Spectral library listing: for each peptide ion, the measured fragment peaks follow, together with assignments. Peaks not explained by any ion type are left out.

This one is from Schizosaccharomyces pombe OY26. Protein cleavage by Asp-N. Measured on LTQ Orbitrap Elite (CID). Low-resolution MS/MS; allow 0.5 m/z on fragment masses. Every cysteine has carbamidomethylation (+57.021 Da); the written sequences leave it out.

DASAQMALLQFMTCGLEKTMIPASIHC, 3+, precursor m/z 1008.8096
> mass_to_charge:684.3 i:100.0 assignment:y6
> mass_to_charge:685.4 i:48.6 assignment:y6 iso1
> mass_to_charge:788.5 i:10.0 assignment:b8
> mass_to_charge:797.5 i:28.6 assignment:y7
> mass_to_charge:859.7 i:22.5 assignment:y15^2
> mass_to_charge:901.4 i:10.1 assignment:b9
> mass_to_charge:924.9 i:11.4 assignment:y16^2
> mass_to_charge:928.4 i:20.1 assignment:y8
> mass_to_charge:1029.5 i:16.0 assignment:y9 or b10
> mass_to_charge:1040.5 i:19.9 assignment:b19-17^2 or b19-18^2
> mass_to_charge:1049.4 i:33.5 assignment:b19^2
> mass_to_charge:1162.5 i:15.7 assignment:b21-17^2 or b21-18^2
> mass_to_charge:1170.9 i:45.7 assignment:b21^2
> mass_to_charge:1408.7 i:7.3 assignment:b13
Confidence: almost certain, 99%